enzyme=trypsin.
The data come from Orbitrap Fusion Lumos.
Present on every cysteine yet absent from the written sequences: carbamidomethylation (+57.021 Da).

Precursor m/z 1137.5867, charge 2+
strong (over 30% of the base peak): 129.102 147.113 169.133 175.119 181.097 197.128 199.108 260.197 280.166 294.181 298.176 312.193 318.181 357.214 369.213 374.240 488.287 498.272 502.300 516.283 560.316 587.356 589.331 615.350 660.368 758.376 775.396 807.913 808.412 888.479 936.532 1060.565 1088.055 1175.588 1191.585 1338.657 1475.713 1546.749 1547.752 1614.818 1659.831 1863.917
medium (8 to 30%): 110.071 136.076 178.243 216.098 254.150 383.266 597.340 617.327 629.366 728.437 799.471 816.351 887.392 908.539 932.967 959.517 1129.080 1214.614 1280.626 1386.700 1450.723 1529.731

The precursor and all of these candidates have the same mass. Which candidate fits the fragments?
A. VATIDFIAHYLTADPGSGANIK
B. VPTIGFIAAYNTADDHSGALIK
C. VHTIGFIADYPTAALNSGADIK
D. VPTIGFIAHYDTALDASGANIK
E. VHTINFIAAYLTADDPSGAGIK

Select D (VPTIGFIAHYDTALDASGANIK).

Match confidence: 0.99
Annotated peaks:
imm. H 110.071
y1-18 129.102
imm. Y 136.076
y1 147.113
a2 169.133
internal PT-18 181.097
b2 197.128
internal PT 199.108
internal ASG 216.098
y2 260.197
b3-18 280.166
internal PTI-18 294.181
b3 298.176
internal PTI 312.193
internal IGF 318.181
y3-17 357.214
internal PTIG 369.213
y3 374.240
y5 502.300
internal PTIGF 516.283
a6 587.356
y6 589.331
b6-18 597.340
b6 615.350
internal PTIGFI 629.366
y7 660.368
b7 728.437
y8 775.396
b8 799.471
b15(2+) 807.913
b15(2+) 13C 808.412
y9 888.479
a9 908.539
b9 936.532
y10 959.517
y11 1060.565
y21(2+) 1088.055
precursor-17(2+) 1129.080
y12 1175.588
b11 1214.614
y13 1338.657
b13 1386.700
y14 1475.713
y15-17 1529.731
y15 1546.749
y15 13C 1547.752
b15 1614.818
y16 1659.831
y18 1863.917